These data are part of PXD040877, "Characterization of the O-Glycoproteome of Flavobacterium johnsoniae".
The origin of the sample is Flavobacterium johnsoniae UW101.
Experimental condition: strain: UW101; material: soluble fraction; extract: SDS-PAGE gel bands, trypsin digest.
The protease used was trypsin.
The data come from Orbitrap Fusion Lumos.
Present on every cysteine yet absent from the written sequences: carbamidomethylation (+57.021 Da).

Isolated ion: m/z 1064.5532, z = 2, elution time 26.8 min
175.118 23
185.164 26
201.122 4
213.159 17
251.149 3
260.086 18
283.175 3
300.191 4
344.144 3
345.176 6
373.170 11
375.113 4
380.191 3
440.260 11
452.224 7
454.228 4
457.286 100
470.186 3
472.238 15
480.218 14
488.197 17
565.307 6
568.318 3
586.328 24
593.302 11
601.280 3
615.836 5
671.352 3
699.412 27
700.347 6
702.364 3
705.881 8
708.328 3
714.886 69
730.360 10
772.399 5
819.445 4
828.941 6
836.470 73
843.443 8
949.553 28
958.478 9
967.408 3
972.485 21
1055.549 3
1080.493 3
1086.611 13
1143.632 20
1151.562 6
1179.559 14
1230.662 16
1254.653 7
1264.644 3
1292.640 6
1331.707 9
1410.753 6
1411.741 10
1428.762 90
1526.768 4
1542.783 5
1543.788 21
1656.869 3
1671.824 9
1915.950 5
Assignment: VISGDIDPTSGHIHLEPGKR [99%]
Modifications: none
Chemical formula: C92H150N28O30
Calculated mass: 2127.1073 Da
Share of listed intensity explained: 88%
Bond coverage: 15 of 19
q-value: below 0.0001
From protein: Probable ATP-binding protein YbiT (Fjoh_4550, A5FB71)
Organism: Flavobacterium johnsoniae
Precursor neutral mass: 2127.092 Da
Order taken from the database: V1-I2, G4-D5, P17-K19
Ion assignments:
175.118: y_1
457.286: y_4
586.328: y_5
699.412: y_6
836.470: y_7
949.553: y_8
1086.611: y_9
1143.632: y_10
1230.662: y_11
615.836: y_11^2
1331.707: y_12
1428.762: y_13
714.886: y_13^2
1543.788: y_14
772.399: y_14^2
1656.869: y_15
828.941: y_15^2
1915.950: y_18
958.478: y_18^2
213.159: b_2
300.191: b_3
472.238: b_5
700.347: b_7
1179.559: b_12
1292.640: b_13
1542.783: b_15
1671.824: b_16
440.260: y_4-17
568.318: y_5-18
819.445: y_7-17
1410.753: y_13-18
1411.741: y_13-17
705.881: y_13-18^2
1526.768: y_14-17
454.228: b_5-18
185.164: a_2
1151.562: a_12
1264.644: a_13
1055.549: prec-18^2
201.122: internal IS
251.149: internal HI
260.086: internal SGD
283.175: internal PGK
344.144: internal DID
373.170: internal ISGD
380.191: internal HLE
480.218: internal PTSGH
593.302: internal PTSGHI